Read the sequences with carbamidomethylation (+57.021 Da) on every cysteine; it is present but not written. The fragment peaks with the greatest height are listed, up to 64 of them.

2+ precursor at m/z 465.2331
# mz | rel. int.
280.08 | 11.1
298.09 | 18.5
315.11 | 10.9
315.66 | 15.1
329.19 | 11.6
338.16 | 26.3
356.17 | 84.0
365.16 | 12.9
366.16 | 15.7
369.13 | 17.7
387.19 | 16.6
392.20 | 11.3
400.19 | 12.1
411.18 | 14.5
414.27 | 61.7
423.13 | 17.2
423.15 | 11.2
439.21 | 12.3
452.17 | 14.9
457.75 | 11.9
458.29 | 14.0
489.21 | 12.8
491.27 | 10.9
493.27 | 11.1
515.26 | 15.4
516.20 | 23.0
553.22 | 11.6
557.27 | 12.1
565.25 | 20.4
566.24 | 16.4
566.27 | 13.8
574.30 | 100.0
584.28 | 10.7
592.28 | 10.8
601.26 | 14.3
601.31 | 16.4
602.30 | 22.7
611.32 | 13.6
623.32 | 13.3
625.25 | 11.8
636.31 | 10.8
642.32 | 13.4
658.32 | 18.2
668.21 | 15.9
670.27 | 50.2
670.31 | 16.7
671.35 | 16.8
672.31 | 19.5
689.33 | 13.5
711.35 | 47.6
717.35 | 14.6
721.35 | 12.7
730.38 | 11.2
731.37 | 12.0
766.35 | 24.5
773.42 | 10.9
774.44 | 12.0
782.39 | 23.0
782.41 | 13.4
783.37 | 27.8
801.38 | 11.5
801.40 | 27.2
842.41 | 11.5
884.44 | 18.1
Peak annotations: y4 414.27 | y5 574.30 | y6 711.35 | y7 782.39 | b3 356.17 | b4 516.20 | b6 670.27 | b7 783.37 | y5-NH3 557.27 | b3-H2O 338.16 | int CPG 315.11 | int AHC 369.13
Top candidate: FAHCPGIK
How sure: very strong, 99%
PTMs: only the fixed ones
Elemental formula: C42H64N12O10S
Share of listed intensity explained: 39%
Bonds covered: 6 of 7
Measured neutral mass: 928.452 Da
Order not fixed by the main ion series: P5-G6

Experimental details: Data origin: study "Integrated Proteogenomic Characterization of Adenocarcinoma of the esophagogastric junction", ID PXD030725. The sample analysed here came from Homo sapiens. The sample: material: esophagogastric junction tissue. Proteolysis: trypsin. Mass spectrometer: autoflex.